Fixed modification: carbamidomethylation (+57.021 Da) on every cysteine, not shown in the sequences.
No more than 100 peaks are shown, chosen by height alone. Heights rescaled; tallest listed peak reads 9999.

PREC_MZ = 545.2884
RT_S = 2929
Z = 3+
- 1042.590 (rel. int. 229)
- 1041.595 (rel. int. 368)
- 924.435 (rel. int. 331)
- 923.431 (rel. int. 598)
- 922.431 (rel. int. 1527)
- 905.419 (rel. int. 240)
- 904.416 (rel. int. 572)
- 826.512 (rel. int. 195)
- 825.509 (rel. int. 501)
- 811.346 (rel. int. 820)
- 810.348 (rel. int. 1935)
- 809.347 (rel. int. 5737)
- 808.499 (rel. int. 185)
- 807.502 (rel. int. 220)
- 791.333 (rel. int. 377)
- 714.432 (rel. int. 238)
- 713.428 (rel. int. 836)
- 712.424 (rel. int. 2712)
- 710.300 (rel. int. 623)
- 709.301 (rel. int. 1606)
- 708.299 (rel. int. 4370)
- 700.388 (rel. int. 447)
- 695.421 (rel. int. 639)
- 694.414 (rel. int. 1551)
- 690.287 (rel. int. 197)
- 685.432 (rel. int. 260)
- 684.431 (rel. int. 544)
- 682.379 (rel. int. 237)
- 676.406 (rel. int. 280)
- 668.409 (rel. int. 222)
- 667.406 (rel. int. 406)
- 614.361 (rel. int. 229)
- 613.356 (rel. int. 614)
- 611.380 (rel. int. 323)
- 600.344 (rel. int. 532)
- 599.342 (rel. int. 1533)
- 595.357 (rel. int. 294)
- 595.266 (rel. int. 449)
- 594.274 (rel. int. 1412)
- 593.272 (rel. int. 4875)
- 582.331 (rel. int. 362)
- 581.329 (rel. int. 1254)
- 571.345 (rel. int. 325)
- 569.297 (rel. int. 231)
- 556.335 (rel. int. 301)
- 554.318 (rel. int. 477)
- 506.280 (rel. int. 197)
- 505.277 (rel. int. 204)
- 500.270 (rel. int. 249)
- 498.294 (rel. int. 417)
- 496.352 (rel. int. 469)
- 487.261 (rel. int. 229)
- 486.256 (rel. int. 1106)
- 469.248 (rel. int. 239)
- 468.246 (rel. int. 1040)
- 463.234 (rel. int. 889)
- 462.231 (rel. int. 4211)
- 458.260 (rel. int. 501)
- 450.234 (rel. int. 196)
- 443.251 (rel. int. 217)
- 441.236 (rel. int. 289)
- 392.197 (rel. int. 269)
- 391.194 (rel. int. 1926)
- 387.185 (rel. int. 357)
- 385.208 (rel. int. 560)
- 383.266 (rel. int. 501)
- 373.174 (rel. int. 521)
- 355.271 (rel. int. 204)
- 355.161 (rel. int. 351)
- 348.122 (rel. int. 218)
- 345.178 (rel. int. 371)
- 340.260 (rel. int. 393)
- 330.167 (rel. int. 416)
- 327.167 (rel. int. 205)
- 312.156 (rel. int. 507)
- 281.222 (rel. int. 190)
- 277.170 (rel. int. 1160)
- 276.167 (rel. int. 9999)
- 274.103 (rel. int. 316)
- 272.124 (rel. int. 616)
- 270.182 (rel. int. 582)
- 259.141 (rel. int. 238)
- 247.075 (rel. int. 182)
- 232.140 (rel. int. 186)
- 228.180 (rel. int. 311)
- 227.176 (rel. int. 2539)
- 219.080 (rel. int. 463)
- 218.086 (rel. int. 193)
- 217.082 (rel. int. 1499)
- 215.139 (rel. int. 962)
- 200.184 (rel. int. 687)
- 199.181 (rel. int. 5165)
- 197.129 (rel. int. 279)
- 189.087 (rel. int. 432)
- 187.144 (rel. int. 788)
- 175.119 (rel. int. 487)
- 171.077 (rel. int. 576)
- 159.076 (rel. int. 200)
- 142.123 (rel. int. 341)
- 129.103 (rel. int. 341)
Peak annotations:
- y1, 175.119
- y2, 276.167
- y3, 391.194
- y4, 462.231
- y5, 593.272
- y6, 708.299
- y7, 809.347
- y8, 922.431
- b2, 227.176
- b3, 340.260
- b5, 556.335
- b6, 613.356
- b7, 712.424
- b8, 825.509
- y2-NH3, 259.141
- y6-H2O, 690.287
- y7-H2O, 791.333
- y8-H2O, 904.416
- b7-H2O, 694.414
- b8-H2O, 807.502
- a2, 199.181
- a7, 684.431
- int LT-CO, 187.144
- int TD-CO, 189.087
- int LT-H2O, 197.129
- int LT, 215.139
- int TD, 217.082
- int DM-CO, 219.080
- int DM, 247.075
- int GVI, 270.182
- int DGV, 272.124
- int TDG, 274.103
- int LTD-H2O, 312.156
- int LTD, 330.167
- int TDM, 348.122
- int TDGV, 373.174
- int DGVI, 385.208
- int LTDG, 387.185
- int ILTD, 443.251
- a2 13C, 200.184
- int TD 13C, 218.086
- b2 13C, 228.180
- y2 13C, 277.170
- y3 13C, 392.197
- y4 13C, 463.234
- y5 13C, 594.274
- b6 13C, 614.361
- a7 13C, 685.432
- b7-H2O 13C, 695.421
- y6 13C, 709.301
- y6 13C2, 710.300
- b7 13C, 713.428
- b7 13C2, 714.432
- b8-H2O 13C, 808.499
- y7 13C, 810.348
- y7 13C2, 811.346
- b8 13C, 826.512
- y8-H2O 13C, 905.419
- y8 13C, 923.431
- y8 13C2, 924.435
Leading candidate: LILTDGVITDMADTR
Probability: 99%
Modifications: none
Theoretical neutral mass: 1632.8393 Da
Precursor mass error: +2.5 ppm
Share of listed intensity explained: 81%
Protein's organism: Homo sapiens
Residues whose order the peaks leave open: T4-D5

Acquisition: The sample was obtained from Homo sapiens. Fragmentation technique: HCD.